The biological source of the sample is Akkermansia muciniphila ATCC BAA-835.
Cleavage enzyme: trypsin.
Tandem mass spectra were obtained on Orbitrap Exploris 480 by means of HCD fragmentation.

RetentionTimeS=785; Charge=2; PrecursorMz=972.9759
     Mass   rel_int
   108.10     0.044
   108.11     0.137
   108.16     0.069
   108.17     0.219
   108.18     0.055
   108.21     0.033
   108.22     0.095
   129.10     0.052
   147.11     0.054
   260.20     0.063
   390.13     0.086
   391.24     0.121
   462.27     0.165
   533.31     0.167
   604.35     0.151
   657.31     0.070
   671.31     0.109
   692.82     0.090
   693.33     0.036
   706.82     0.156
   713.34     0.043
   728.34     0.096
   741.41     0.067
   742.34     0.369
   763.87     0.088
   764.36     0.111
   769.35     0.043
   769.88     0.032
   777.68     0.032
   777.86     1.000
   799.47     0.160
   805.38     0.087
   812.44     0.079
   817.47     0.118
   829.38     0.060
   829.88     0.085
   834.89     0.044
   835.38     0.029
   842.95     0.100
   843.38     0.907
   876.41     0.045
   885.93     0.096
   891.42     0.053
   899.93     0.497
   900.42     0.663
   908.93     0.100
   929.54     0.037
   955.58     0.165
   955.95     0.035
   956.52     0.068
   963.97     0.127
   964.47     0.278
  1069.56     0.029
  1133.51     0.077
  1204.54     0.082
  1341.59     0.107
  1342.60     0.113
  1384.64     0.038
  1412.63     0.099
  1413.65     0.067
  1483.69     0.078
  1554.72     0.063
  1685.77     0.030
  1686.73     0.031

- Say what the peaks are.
  147.11 [y1], 260.20 [y2], 391.24 [y3], 462.27 [y4], 533.31 [y5], 604.35 [y6], 741.41 [y7], 812.44 [y8], 842.95 [y15 2+], 390.13 [b3], 876.41 [b7], 1133.51 [b9], 1204.54 [b10], 1341.59 [b11], 671.31 [b11 2+], 1412.63 [b12], 706.82 [b12 2+], 1483.69 [b13], 742.34 [b13 2+], 1554.72 [b14], 777.86 [b14 2+], 1685.77 [b15], 843.38 [b15 2+], 899.93 [b16 2+], 129.10 [y1-H2O], 769.35 [b14-NH3 2+], 963.97 [p-H2O 2+], 964.47 [p-NH3 2+], 900.42 [b16 2+ isotope], 1342.60 [b11 isotope]

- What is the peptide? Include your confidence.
  MEEMKARQEAHAAAMIK - 0.99

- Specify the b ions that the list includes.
  b3, b7, b9, b10, b11, b12, b13, b14, b15 and b16.

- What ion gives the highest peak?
  m/z 777.86 is b14 2+: the first 14 residues (MEEMKARQEAHAAA), charge 2+.

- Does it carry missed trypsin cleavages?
  Yes: after K5 and R7 (2 in all).

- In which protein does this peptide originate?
  EF-hand domain-containing protein (CXT95_04280, A0AAX0WLT7), residues 192 to 208.